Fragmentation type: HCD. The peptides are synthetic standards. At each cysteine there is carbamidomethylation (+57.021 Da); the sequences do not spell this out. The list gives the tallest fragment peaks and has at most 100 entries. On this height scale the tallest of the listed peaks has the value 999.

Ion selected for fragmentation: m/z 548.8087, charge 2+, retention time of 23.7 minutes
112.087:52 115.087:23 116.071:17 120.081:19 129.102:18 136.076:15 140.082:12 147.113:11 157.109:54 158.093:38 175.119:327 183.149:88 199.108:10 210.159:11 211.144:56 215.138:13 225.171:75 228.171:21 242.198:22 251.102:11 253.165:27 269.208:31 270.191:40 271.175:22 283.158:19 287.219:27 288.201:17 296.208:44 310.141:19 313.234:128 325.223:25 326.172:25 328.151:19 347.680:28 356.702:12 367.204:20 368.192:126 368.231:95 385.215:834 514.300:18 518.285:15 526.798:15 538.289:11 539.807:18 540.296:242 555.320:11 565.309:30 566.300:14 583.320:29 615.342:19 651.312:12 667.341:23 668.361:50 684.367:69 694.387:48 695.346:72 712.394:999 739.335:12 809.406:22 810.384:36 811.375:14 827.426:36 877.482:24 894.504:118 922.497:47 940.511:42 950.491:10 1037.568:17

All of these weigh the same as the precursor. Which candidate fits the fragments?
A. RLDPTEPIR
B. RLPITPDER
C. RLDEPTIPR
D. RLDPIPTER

Answer: A (RLDPTEPIR). b and y ions matched in the spectrum: 13 for A, 5 for B, 8 for C and 9 for D.

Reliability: very strong
Explained peaks: 112.087 (Imm-R-17); 157.109 (y1-18); 158.093 (y1-17); 175.119 (y1); 183.149 (internal PI-28); 199.108 (internal PT); 211.144 (internal PI); 242.198 (a2); 253.165 (b2-17); 270.191 (b2); 271.175 (y2-17); 283.158 (b5-18(2+)); 288.201 (y2); 310.141 (internal PTE-18); 326.172 (internal LDP); 328.151 (internal PTE); 347.680 (b6-18(2+)); 356.702 (y6(2+)); 367.204 (b3-18); 368.192 (b3-17); 368.231 (y3-17); 385.215 (b3); 514.300 (y4); 538.289 (internal PTEPI); 539.807 (p-18(2+)); 540.296 (p-17(2+)); 555.320 (a5); 565.309 (b5-18); 566.300 (b5-17); 583.320 (b5); 615.342 (y5); 694.387 (y6-18); 695.346 (b6-17); 712.394 (y6); 809.406 (b7); 810.384 (y7-17); 827.426 (y7); 894.504 (a8); 922.497 (b8); 940.511 (y8)